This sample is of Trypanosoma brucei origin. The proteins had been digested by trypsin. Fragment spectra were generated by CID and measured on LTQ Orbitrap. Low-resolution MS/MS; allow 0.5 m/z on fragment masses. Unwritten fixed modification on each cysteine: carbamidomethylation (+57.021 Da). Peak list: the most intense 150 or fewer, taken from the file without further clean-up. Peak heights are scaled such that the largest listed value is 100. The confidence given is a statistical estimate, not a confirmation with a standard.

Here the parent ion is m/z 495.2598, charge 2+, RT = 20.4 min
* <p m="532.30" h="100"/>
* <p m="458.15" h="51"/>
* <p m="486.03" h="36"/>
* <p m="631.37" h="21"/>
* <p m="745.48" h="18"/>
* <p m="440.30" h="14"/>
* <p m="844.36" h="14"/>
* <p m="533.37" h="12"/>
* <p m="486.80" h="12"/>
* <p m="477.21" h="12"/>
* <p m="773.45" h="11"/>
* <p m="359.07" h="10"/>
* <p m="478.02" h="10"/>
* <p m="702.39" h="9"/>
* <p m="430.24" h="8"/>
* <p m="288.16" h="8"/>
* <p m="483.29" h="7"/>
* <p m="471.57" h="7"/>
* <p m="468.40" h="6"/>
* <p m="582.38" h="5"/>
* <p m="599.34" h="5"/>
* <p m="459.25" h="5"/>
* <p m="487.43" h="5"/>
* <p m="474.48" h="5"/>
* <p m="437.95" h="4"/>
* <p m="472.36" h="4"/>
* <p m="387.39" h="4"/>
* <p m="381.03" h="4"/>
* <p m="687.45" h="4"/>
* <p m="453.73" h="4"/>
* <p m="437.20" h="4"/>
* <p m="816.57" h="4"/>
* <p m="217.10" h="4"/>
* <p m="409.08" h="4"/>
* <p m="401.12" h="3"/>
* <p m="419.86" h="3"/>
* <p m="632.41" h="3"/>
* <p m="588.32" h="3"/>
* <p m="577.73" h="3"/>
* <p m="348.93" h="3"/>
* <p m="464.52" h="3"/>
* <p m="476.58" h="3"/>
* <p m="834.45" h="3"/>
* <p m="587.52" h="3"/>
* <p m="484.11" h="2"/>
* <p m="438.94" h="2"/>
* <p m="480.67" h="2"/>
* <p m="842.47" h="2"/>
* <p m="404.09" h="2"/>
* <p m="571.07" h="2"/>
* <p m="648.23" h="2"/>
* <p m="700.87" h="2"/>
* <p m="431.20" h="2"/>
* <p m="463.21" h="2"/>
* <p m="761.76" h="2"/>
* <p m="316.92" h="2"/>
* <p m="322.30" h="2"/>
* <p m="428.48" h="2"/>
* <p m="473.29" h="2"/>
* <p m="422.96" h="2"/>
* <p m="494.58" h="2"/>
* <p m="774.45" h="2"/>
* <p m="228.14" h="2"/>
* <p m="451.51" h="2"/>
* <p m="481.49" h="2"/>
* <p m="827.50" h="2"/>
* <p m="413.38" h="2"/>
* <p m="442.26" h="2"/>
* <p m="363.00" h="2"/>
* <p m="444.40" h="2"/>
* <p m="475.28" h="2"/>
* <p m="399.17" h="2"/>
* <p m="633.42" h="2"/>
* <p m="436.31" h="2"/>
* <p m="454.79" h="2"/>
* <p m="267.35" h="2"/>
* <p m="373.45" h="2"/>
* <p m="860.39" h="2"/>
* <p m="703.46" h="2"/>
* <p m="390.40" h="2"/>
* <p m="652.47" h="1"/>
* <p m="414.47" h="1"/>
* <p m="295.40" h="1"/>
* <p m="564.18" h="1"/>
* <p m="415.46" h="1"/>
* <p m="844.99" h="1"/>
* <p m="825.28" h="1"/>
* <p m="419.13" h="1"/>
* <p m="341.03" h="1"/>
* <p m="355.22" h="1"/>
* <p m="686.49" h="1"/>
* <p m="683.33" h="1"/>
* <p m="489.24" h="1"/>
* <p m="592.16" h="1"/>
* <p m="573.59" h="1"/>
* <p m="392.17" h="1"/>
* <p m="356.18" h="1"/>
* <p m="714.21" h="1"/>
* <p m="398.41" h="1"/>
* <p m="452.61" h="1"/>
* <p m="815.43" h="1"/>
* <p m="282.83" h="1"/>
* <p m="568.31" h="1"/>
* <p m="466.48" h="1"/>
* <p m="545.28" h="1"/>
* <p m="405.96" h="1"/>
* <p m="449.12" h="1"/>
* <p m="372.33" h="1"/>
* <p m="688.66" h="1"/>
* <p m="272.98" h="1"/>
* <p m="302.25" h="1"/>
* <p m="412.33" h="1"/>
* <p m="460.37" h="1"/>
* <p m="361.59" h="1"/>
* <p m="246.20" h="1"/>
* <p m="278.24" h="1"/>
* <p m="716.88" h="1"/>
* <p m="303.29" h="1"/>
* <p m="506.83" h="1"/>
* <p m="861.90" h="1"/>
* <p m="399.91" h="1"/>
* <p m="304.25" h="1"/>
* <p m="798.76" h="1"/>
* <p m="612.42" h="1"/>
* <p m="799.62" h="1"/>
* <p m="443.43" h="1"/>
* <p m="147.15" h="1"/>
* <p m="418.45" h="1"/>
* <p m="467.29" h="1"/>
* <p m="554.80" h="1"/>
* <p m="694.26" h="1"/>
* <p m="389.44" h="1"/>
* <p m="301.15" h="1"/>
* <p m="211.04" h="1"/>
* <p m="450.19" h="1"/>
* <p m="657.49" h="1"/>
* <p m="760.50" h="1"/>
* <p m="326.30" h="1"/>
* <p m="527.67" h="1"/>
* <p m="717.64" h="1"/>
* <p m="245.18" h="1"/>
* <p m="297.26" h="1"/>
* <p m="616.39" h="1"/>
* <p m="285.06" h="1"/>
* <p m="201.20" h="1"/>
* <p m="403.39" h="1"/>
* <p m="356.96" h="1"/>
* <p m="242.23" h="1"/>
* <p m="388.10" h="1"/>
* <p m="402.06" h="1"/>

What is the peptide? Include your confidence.
TDAAVPLM[+15.9949]R [almost certain]

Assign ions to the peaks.
217.10 -> b2 | 288.16 -> b3 | 359.07 -> b4 | 430.24 -> a5 | 440.30 -> b5-H2O | 458.15 -> b5 | 459.25 -> b5 M+1 | 486.03 -> p-H2O++ | 532.30 -> y4 | 533.37 -> y4 M+1 | 631.37 -> y5 | 632.41 -> y5 M+1 | 702.39 -> y6 | 703.46 -> y6 M+1 | 773.45 -> y7 | 774.45 -> y7 M+1